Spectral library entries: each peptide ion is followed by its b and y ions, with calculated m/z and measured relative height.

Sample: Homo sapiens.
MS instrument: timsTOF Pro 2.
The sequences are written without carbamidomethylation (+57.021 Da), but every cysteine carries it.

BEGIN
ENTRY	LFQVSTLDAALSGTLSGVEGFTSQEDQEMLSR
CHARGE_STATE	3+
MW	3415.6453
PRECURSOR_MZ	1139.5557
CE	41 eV
MZ Abund ion
262.151 114 y_2
375.235 238 y_3
389.218 454 b_3
506.276 500 y_4
575.319 420 b_5
611.772 261 y_10++
635.318 590 y_5
662.296 352 y_11++
676.366 511 b_6
735.830 250 y_12++
789.451 386 b_7
828.862 556 y_14++
878.396 363 y_15++
950.423 136 y_17++
975.515 534 b_9
1007.446 227 y_8
1046.552 568 b_10
1086.000 284 y_20++
1129.516 500 y_21++
1135.505 250 y_9
1159.636 182 b_11
1186.058 250 y_22++
1221.576 999 y_23++
1222.537 397 y_10
1246.668 114 b_12
1257.095 114 y_24++
1314.608 318 y_25++
1323.584 284 y_11
1465.190 114 y_28++
1470.653 125 y_12
1514.724 159 y_29++
1517.821 114 b_15
1527.674 125 y_13
1656.717 125 y_14
END

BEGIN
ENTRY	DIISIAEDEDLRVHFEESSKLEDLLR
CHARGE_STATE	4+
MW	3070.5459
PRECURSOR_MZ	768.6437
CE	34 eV
MZ Abund ion
645.357 683 y_5
758.441 999 y_6
973.568 754 y_8
1108.071 403 y_18++
1165.585 350 y_19++
1265.625 175 y_21++
1318.685 421 y_11
1465.753 386 y_12
END

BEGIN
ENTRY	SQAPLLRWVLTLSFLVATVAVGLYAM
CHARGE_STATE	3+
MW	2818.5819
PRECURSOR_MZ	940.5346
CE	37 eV
MZ Abund ion
287.135 566 b_3
384.159 511 y_3
497.243 466 y_4
554.264 377 y_5
582.848 111 b_10++
633.372 999 b_11++
653.333 322 y_6
689.914 500 b_12++
724.370 255 y_7
733.430 333 b_13++
806.964 111 b_14++
863.506 111 b_15++
913.040 366 b_16++
948.559 266 b_17++
995.523 233 y_10
1051.605 677 b_9
1084.135 278 b_20++
1133.670 111 b_21++
1164.689 255 b_10
1265.736 122 b_11
1300.254 255 b_24++
END

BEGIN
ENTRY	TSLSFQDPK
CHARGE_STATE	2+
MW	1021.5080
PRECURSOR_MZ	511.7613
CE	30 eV
MZ Abund ion
244.166 449 y_2
359.193 112 y_3
389.203 483 b_4
487.251 247 y_4
536.271 629 b_5
634.320 999 y_5
721.352 730 y_6
779.357 112 b_7
834.436 123 y_7
921.468 427 y_8
END

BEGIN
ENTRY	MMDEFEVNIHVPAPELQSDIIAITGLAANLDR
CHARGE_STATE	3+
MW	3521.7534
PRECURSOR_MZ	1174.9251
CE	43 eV
MZ Abund ion
290.146 321 y_2
517.273 999 y_4
588.310 241 y_5
654.226 115 b_5
659.347 471 y_6
772.431 264 y_7
783.269 333 b_6
829.453 413 y_8
835.957 586 y_16++
870.392 126 b_15++
882.337 115 b_7
930.500 712 y_9
990.963 126 b_17++
1005.547 873 y_19++
1043.584 253 y_10
1089.592 413 y_21++
1091.993 827 b_19++
1109.464 172 b_9
1114.621 253 y_11
1139.126 287 y_22++
1205.077 632 b_21++
1227.706 287 y_12
1240.595 700 b_22++
1297.137 333 b_23++
1321.219 436 y_25++
1345.592 482 b_11
1347.661 425 b_24++
1370.753 632 y_26++
1376.172 539 b_25++
1432.714 574 b_26++
1435.275 115 y_27++
1455.817 115 y_14
1468.233 115 b_27++
1508.809 149 y_28++
1513.681 126 b_13
1617.315 126 b_30++
END

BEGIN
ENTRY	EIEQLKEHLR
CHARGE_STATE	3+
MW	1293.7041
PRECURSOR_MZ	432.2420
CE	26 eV
MZ Abund ion
288.203 253 y_2
341.703 342 y_5++
398.245 438 y_6++
425.262 999 y_3
526.796 157 y_8++
554.305 671 y_4
583.338 493 y_9++
682.399 452 y_5
795.484 287 y_6
END

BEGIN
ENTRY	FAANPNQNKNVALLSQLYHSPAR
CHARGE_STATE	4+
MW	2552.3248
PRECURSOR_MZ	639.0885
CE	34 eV
MZ Abund ion
290.150 810 b_3
343.209 351 y_3
365.685 999 y_6++
422.227 756 y_7++
430.241 391 y_4
493.246 135 b_9++
501.246 364 b_5
529.773 932 y_9++
567.300 324 y_5
586.315 904 y_10++
615.289 513 b_6
730.363 688 y_6
843.447 149 y_7
971.506 310 y_8
1058.538 149 y_9
1154.595 149 b_21++
1171.622 324 y_10
1198.596 162 b_11
END

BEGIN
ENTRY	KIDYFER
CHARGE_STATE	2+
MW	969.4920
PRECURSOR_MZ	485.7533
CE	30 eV
MZ Abund ion
451.230 242 y_3
614.293 999 y_4
667.345 222 b_5
729.320 666 y_5
842.404 424 y_6
END

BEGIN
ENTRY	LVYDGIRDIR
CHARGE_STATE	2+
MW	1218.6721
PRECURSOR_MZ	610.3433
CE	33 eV
MZ Abund ion
288.203 999 y_2
491.250 626 b_4
548.271 202 b_5
729.437 222 y_6
817.457 232 b_7
932.484 878 b_8
1007.527 262 y_8
END

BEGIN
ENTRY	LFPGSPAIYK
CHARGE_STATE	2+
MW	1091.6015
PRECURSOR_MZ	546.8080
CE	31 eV
MZ Abund ion
310.176 794 y_2
423.260 336 y_3
494.297 700 y_4
502.266 271 b_5
591.350 999 y_5
678.382 504 y_6
735.404 261 y_7
832.456 430 y_8
END